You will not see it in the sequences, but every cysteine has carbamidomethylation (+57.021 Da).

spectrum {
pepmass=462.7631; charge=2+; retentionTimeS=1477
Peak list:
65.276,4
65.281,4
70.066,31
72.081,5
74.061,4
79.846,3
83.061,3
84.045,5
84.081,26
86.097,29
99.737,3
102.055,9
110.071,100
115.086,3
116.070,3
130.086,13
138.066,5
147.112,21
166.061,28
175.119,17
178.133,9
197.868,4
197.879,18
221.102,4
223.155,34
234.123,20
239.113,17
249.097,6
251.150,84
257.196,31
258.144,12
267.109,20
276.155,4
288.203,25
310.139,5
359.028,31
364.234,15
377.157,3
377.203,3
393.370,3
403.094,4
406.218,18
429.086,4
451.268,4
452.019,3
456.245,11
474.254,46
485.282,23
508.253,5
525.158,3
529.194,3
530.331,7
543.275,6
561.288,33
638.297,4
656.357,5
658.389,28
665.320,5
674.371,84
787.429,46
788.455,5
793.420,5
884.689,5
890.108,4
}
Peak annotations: {"110.07": "immonium H", "251.15": "b2", "674.37": "y6", "474.25": "y4", "223.16": "a2", "561.29": "y5", "70.07": "immonium P", "86.10": "immonium L/I", "84.08": "immonium K-NH3", "147.11": "y1", "406.22": "y7 2+", "364.23": "b3", "130.09": "y1-NH3", "258.14": "y2-H2O", "456.25": "y4-H2O", "102.06": "immonium E", "543.28": "y5-H2O", "84.05": "immonium E-H2O", "656.36": "y6-H2O", "793.42": "y7-H2O", "276.16": "y2", "451.27": "b4", "74.06": "immonium T", "377.20": "y3"}
Peptide call: LHLSPTEK
Chance of being right: 90%
Competing matches: none close
Modified residues: none | Molecular formula: C41H69N11O13 | Calculated mass: 923.5076 Da | Intensity explained: 59%
Likely interfering peptide: HEQLEIR (2+, m/z 462.75): y1 175.12, b2 267.11, y2 288.20, b4 508.25, y4 530.33, y5 658.39, y6 787.43

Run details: Sample: Schistosoma mansoni. Sample conditions: material: esophageal fragment of adult worm; time: adult, 45 days after mouse infection. Digestion of the proteins employed trypsin. Note that the instrument was Q Exactive HF.